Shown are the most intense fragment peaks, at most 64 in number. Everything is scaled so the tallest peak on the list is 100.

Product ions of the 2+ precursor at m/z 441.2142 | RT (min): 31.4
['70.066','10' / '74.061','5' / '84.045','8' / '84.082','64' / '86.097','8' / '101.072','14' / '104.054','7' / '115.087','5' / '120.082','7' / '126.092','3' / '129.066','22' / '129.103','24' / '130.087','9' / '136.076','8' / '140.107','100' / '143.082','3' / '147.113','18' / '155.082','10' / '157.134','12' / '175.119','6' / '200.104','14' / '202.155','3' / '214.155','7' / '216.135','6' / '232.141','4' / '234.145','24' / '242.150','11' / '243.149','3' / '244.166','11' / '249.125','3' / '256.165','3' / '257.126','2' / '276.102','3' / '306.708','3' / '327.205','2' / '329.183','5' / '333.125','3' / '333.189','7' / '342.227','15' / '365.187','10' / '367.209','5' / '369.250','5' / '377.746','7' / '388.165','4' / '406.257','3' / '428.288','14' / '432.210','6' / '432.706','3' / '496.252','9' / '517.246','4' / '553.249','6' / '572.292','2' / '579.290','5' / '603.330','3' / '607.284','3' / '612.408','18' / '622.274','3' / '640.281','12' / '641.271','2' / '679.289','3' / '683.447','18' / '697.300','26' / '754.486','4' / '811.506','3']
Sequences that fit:
1) K(+56.03)GSGMMSK, probability 80%
2) (+56.03)-KGSGMMSK, probability 10%
The doubt is over which residue is modified.
Source protein: Calretinin (CALB2, P22676) | Precursor neutral mass: 880.414 Da
Identified fragments, assuming the first: imm K-NH3 (84.08); y7+ (697.30); y1-H2O+ (129.10); y2+ (234.15); y1+ (147.11); a1+ (157.13); y6+ (640.28); b2+ (242.15); y3+ (365.19); y1-NH3+ (130.09); a2+ (214.16); imm M (104.05); p-H2O++ (432.21); y2-H2O+ (216.14); y5+ (553.25); b3+ (329.18); b5+ (517.25); p-NH3++ (432.71); y7-H2O+ (679.29); internal SGM (276.10); internal GSGM (333.13); y6-H2O+ (622.27)

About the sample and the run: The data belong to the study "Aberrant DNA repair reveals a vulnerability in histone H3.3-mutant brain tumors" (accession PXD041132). The sample originates from Homo sapiens. The sample: strain: U2OS; material: cells (histone gel bands from total extract). Proteolytic enzyme: trypsin. The spectra come from Q Exactive HF, and fragmentation was by HCD.